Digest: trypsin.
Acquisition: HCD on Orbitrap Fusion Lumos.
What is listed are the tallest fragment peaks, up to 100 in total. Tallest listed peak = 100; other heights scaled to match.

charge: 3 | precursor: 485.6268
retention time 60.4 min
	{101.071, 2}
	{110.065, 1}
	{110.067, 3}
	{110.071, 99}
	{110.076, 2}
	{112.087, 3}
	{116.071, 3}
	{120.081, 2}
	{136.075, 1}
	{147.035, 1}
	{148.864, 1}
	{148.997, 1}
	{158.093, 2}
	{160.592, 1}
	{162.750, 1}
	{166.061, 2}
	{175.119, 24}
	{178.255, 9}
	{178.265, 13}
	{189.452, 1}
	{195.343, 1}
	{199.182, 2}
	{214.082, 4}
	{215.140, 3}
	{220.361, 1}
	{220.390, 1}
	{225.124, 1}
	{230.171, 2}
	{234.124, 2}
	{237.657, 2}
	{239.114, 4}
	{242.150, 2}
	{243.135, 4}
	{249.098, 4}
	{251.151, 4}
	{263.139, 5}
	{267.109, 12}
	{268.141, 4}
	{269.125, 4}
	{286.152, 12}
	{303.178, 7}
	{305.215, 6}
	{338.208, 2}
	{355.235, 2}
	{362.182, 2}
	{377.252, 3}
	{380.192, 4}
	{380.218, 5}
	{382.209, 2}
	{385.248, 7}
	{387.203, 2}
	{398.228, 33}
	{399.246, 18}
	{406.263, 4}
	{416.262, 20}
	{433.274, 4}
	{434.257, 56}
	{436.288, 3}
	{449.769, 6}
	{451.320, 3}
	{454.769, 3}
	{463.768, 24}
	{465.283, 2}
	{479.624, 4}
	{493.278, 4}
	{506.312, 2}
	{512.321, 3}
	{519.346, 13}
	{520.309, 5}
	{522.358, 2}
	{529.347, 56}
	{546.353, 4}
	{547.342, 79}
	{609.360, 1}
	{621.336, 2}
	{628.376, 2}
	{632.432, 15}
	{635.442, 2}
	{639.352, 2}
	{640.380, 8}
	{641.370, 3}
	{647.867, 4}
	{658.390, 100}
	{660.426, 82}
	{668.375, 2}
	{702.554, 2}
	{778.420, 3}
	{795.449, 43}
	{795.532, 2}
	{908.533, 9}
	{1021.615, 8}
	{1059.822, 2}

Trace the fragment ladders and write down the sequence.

The precursor sits at m/z 485.6268 with charge 3+, so the neutral mass is 1453.859 Da.

y ions read from the C-terminal end; the starting point is water plus a proton (19.018):
y1 175.119: +156.101 = R
y2 303.178: +128.059 = Q
y3 416.262: +113.084 = L/I
y4 529.347: +113.085 = L/I
y5 658.390: +129.043 = E
y6 795.449: +137.059 = H
y7 908.533: +113.084 = L/I
y8 1021.615: +113.082 = L/I
Step from the final y ion to the whole peptide (MH+): 433.25 = E with the terminal +304.21

b series, read from the N-terminus, starting from a proton (1.007):
b1 434.257: +433.250 = E with the terminal +304.21
b2 547.342: +113.085 = L/I
b3 660.426: +113.084 = L/I

The sequence assigned to this spectrum is (tmtpro)-ELLHEIIQR, and its computed mass is 1453.858 Da. Caveat: nothing in these steps tells L from I.

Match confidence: confident
Fragment matches:
m/z 101.071: immonium Q
m/z 110.071: immonium H
m/z 112.087: immonium R-17
m/z 158.093: y1-17
m/z 175.119: y1
m/z 215.140: EI-28 internal
m/z 225.124: EI-18 internal
m/z 239.114: HE-28 internal
m/z 242.150: IQ internal
m/z 243.135: EI internal
m/z 249.098: HE-18 internal
m/z 251.151: LH internal
m/z 267.109: HE internal
m/z 286.152: y2-17
m/z 303.178: y2
m/z 305.215: tag ion
m/z 355.235: IIQ internal
m/z 362.182: LHE-18 internal
m/z 380.192: LHE internal
m/z 398.228: y6(2+)
m/z 399.246: b4(2+)
m/z 406.263: a1
m/z 416.262: y3
m/z 434.257: b1
m/z 454.769: y7(2+)
m/z 463.768: b5(2+)
m/z 479.624: precursor-18(3+)
m/z 493.278: LLHE internal
m/z 512.321: y4-17
m/z 519.346: a2
m/z 520.309: b6(2+)
m/z 529.347: y4
m/z 547.342: b2
m/z 632.432: a3
m/z 640.380: y5-18
m/z 658.390: y5
m/z 660.426: b3
m/z 778.420: y6-17
m/z 795.449: y6
m/z 908.533: y7
m/z 1021.615: y8